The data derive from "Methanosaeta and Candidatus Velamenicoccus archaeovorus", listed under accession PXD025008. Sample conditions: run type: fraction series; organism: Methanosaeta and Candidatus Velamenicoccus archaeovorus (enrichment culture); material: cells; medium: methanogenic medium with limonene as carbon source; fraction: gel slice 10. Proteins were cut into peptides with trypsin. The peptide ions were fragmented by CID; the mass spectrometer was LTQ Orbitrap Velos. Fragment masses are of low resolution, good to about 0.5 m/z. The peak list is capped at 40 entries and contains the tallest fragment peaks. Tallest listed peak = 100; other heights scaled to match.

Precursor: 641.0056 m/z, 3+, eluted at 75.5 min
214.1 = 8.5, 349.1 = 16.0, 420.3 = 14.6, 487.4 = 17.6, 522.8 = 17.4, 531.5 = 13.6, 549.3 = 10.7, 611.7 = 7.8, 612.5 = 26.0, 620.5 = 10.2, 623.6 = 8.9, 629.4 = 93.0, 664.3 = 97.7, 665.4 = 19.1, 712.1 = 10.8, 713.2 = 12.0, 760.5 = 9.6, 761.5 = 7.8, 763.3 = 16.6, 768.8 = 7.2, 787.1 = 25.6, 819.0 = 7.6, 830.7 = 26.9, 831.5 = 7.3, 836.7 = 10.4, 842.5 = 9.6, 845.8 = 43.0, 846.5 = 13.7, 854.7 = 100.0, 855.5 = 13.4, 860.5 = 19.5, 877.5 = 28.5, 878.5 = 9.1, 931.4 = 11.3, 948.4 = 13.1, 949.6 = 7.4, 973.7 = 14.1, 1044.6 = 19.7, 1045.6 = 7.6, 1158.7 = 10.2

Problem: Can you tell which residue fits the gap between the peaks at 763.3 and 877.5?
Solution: The gap amounts to 114.2; the matching residue is asparagine (N) at residue mass 114.0.

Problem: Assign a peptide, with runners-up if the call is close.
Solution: NVATLITFLANVDEASSR
How sure: near certain

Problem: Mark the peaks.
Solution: b2 at 214.1 | y3 at 349.1 | y4 at 420.3 | b9 2+ at 487.4 | y10 2+ at 531.5 | y5 at 549.3 | b6 at 612.5 | b12-H2O 2+ at 620.5 | b12 2+ at 629.4 | y6 at 664.3 | y6 iso1 at 665.4 | y13 2+ at 712.1 | y7 at 763.3 | y14 2+ at 768.8 | b15 2+ at 787.1 | y15 2+ at 819.0 | b16 2+ at 830.7 | b8-H2O at 842.5 | y16 2+ at 854.7 | b8 at 860.5 | y8 at 877.5 | y8 iso1 at 878.5 | y9-NH3 at 931.4 | y9 at 948.4 | y9 iso1 at 949.6 | b9 at 973.7 | b10 at 1044.6 | b10 iso1 at 1045.6 | b11 at 1158.7

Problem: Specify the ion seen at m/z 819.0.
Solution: m/z 819.0 is y15 2+: the last 15 residues (TLITFLANVDEASSR), charge 2+.